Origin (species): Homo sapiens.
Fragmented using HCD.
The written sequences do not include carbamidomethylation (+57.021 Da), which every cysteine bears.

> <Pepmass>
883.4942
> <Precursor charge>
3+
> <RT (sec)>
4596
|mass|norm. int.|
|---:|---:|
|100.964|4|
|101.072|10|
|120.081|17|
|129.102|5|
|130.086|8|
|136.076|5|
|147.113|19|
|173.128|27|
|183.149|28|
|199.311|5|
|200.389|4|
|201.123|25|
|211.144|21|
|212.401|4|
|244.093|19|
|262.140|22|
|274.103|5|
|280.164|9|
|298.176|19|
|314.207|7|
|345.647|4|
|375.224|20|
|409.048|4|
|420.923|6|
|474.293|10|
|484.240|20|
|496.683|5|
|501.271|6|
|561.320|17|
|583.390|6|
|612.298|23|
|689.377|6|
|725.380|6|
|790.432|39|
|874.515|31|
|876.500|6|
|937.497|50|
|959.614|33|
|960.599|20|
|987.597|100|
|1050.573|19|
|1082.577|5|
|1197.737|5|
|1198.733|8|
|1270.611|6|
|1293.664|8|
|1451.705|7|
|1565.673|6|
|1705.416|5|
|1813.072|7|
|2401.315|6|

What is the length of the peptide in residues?
It contains 23 residues.

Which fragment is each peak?
y1 +K at 147.113, y2 +D at 262.140, y3 +L at 375.224, y4 +V at 474.293, y5 +S at 561.320, y6 +Q at 689.377, y7 +T at 790.432, y8 +F at 937.497, y9 +L at 1050.573, y11 +DQ at 1293.664, b2 +SL at 201.123, b3 +L at 314.207, b5 +IR at 583.390, b7 +YQ at 874.515, b8 +I at 987.597, b10 +PL at 1197.737, y1-H2O at 129.102, y1-NH3 at 130.086, a2 at 173.128, internal-IP-CO at 183.149, internal-IP at 211.144, internal-DQ at 244.093, internal-SAD at 274.103, internal-PLS-H2O at 280.164, internal-PLS at 298.176, internal-PLSAD at 484.240, internal-PLSADQ at 612.298, imm. Q at 101.072, imm. F at 120.081, imm. Y at 136.076

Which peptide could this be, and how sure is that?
{"SLLIRYQIPLSADQLFTQSVLDK": "99%"}

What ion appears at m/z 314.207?
The ion at m/z 314.207 is b3, corresponding to the first 3 residues (SLL), charge 1+.

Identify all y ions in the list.
y1, y2, y3, y4, y5, y6, y7, y8, y9 and y11.

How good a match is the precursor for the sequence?
The deviation from the calculated m/z of 883.4934 is +0.9 ppm.

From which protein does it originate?
Probable helicase with zinc finger domain (HELZ, P42694), residues 427 to 449.